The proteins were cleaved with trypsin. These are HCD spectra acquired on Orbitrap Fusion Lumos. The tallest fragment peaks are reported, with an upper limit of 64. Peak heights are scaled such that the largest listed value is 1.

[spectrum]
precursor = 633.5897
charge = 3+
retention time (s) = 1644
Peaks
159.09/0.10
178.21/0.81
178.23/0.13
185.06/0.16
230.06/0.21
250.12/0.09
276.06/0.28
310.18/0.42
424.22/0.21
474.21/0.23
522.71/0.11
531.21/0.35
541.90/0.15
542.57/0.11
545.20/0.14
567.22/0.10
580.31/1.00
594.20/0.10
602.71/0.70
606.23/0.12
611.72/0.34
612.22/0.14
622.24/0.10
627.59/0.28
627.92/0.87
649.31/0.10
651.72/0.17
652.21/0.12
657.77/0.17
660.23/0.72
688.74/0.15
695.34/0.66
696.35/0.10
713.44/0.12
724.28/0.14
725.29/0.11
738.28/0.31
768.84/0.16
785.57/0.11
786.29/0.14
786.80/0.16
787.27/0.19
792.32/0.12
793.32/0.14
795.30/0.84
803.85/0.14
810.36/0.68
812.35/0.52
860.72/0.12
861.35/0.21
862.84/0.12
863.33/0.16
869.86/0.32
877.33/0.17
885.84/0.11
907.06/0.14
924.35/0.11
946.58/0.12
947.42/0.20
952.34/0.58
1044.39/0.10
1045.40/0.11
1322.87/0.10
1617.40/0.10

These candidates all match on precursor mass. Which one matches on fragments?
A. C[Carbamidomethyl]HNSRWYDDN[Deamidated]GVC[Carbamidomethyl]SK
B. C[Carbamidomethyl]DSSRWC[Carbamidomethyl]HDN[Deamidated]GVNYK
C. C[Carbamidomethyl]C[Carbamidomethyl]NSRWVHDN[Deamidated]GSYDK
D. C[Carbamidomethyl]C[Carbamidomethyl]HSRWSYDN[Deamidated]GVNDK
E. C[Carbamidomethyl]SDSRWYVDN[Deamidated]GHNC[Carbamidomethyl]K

B, C[Carbamidomethyl]DSSRWC[Carbamidomethyl]HDN[Deamidated]GVNYK. Count of matched b and y ions: 1 for A, 19 for B, 1 for C, 1 for D and 4 for E.

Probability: 0.99
Annotation: 580.31 y5 | 627.92 prec-NH3(3+) | 795.30 b13(2+) | 660.23 b10(2+) | 602.71 b9(2+) | 810.36 y7 | 695.34 y6 | 952.34 b7 | 812.35 y13(2+) | 310.18 y2 | 869.86 y14(2+) | 738.28 b12(2+) | 276.06 b2 | 627.59 prec-H2O(3+) | 474.21 y8(2+) | 424.22 y3 | 861.35 y14-NH3(2+) | 947.42 y8 | 768.84 y12(2+) | 541.90 y13(3+) | 688.74 b11(2+) | 803.85 y13-NH3(2+) | 545.20 b8(2+) | 786.29 b13-H2O(2+) | 606.23 b5 | 924.35 a7 | 159.09 immonium W | 594.20 b9-NH3(2+)